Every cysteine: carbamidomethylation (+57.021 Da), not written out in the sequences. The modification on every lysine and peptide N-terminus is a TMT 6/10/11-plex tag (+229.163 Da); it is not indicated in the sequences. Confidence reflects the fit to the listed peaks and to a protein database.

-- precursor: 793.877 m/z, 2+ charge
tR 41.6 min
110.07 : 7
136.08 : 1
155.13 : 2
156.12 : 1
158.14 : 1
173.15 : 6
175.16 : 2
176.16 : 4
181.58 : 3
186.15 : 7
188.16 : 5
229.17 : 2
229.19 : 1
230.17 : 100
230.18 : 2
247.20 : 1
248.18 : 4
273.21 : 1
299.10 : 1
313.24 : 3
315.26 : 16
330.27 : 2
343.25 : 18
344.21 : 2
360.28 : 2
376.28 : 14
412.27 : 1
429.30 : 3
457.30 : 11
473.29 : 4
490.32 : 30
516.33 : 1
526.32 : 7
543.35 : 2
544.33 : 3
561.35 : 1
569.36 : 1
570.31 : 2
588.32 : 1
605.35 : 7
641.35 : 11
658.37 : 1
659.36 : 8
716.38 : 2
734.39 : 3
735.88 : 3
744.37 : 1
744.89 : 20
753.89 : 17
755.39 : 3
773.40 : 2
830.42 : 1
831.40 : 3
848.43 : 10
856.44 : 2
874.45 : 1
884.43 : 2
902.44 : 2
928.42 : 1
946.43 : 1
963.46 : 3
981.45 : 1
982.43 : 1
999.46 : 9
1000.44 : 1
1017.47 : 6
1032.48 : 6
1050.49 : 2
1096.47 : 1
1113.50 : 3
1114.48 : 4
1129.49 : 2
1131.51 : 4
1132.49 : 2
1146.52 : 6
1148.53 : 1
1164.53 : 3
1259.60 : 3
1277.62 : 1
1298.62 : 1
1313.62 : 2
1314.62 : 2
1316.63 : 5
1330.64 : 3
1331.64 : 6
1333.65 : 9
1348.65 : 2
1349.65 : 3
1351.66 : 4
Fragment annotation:
| m/z | ion |
|---|---|
| 376.28 | y1 |
| 490.32 | y2 |
| 605.35 | y3 |
| 734.39 | y4 |
| 848.43 | y5 |
| 963.46 | y6 |
| 343.25 | b1 |
| 457.30 | b2 |
| 473.29 | y2-17 |
| 588.32 | y3-17 |
| 716.38 | y4-18 |
| 830.42 | y5-18 |
| 831.40 | y5-17 |
| 946.43 | y6-17 |
| 1032.48 | y7-98 |
| 1146.52 | y8-98 |
| 526.32 | b3-98 |
| 641.35 | b4-98 |
| 755.39 | b5-98 |
| 884.43 | b6-98 |
| 999.46 | b7-98 |
| 1113.50 | b8-98 |
| 315.26 | a1 |
| 429.30 | a2 |
| 744.89 | precursor-98^2 |
| 230.17 | whole tag |
What it could be:
- LNS(+79.97)DNEDNK (confidence 0.99)
Modified residues: phosphorylation on S3; Theoretical neutral mass: 1585.7391 Da; Bond coverage: 8 of 8; Protein match: DNA helicase, putative (PF3D7_0818700, C0H4V8); Protein positions: 93-101; Measured neutral mass: 1585.739 Da; Order taken from the database: none

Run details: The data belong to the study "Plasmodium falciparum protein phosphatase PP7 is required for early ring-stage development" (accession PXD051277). The analysed material came from Plasmodium falciparum 3D7. The sample: strain: 3D7 DiCre PP7-HA:loxP; material: schizonts (saponin-lysed parasite pellet); medium: RPMI 1640 with Albumax II in human erythrocytes; extract: SMOAC phosphopeptide enrichment, basic reversed-phase fractionation; tmt channels: vehicle (DMSO) vs rapamycin-induced PP7 disruption, 5 each; fraction: fraction 4. Proteolytic enzyme: trypsin. MS2 spectra: HCD, acquired on Orbitrap Eclipse.